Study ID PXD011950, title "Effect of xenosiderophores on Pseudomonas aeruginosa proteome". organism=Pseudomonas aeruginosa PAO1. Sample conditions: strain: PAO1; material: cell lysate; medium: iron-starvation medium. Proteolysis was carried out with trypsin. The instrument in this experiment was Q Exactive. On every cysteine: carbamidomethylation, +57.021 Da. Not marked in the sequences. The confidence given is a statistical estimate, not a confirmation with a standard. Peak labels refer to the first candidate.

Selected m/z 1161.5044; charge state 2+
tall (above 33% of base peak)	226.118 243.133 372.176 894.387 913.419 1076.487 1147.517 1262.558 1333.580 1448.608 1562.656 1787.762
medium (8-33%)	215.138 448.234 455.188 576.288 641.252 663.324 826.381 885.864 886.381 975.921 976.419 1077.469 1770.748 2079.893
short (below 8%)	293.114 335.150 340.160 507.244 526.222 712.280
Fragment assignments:
m/z 1787.762: y16
m/z 372.176: b3
m/z 913.419: y8
m/z 243.133: b2
m/z 1147.517: y10
m/z 1562.656: y14
m/z 894.387: y16++
m/z 1333.580: y12
m/z 1076.487: y9
m/z 1448.608: y13
m/z 226.118: internal PQ
m/z 1262.558: y11
m/z 663.324: y6
m/z 455.188: internal PQND
m/z 215.138: a2
m/z 976.419: y17++ M+1
m/z 826.381: y7
m/z 641.252: internal PQNDAD
m/z 1770.748: y16-NH3
m/z 975.921: y17++
m/z 885.864: y16-NH3++
m/z 576.288: y5
m/z 2079.893: y18
m/z 448.234: y3
m/z 340.160: internal PQN
m/z 526.222: internal PQNDA
m/z 293.114: internal EY
m/z 335.150: y2
Best hit: LEEYPQNDADAYSYSGALCR (99%)
Modifications: only the fixed ones
Theoretical neutral mass: 2320.9906 Da
Matched intensity: 95%
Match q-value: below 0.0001
Organism: Pseudomonas aeruginosa
Stretches of unproven order: L1-E2, P5-Q6, G16-A17, C19-R20